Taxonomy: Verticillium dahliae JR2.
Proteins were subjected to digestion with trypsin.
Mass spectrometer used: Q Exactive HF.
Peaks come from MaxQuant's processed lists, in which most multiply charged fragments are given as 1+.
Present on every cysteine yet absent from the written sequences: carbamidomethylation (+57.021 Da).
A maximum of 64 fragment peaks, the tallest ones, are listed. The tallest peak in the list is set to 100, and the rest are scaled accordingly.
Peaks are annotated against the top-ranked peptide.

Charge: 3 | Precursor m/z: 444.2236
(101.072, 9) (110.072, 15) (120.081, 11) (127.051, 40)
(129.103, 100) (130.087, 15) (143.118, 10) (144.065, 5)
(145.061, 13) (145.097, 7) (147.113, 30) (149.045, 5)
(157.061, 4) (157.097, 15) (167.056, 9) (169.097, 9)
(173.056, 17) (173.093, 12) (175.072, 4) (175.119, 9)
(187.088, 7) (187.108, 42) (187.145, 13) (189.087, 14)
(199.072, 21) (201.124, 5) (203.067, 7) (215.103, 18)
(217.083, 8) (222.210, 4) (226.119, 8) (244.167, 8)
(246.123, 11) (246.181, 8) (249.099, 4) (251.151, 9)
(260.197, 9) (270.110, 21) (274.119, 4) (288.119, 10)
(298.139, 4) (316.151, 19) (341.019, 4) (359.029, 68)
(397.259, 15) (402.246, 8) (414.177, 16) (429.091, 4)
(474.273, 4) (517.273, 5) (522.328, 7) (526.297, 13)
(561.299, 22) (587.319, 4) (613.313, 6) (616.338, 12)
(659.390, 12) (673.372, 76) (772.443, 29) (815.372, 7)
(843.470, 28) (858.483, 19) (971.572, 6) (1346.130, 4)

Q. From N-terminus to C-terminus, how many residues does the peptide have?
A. 12 residues in total.

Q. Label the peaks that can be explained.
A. imm. H (110.072), imm. F (120.081), y_1-H2O (129.103), y_1-NH3 (130.087), a_2 (145.061), y_1 (147.113), b_2 (173.056), y_2 (260.197), internal DTA-H2O (270.110), internal DTA (288.119), internal VDT-H2O (298.139), internal VDT (316.151), y_3 (397.259), internal FEH (414.177), y_4 (526.297), y_5 (673.372), y_6 (772.443), y_7 (843.470)

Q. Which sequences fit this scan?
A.
- GDVDTAVFEHLK - good

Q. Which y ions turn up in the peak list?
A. y1, y2, y3, y4, y5, y6 and y7.

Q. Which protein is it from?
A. YAG7-like dimerisation domain-containing protein (BJF96_g353, A0AA45AQV2), residues 179 to 190; it is shared, with other genes numbering 1.

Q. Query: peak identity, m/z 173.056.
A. m/z 173.056 is b_2: the first 2 residues (GD), charge 1+.

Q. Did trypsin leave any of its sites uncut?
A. Count: 0.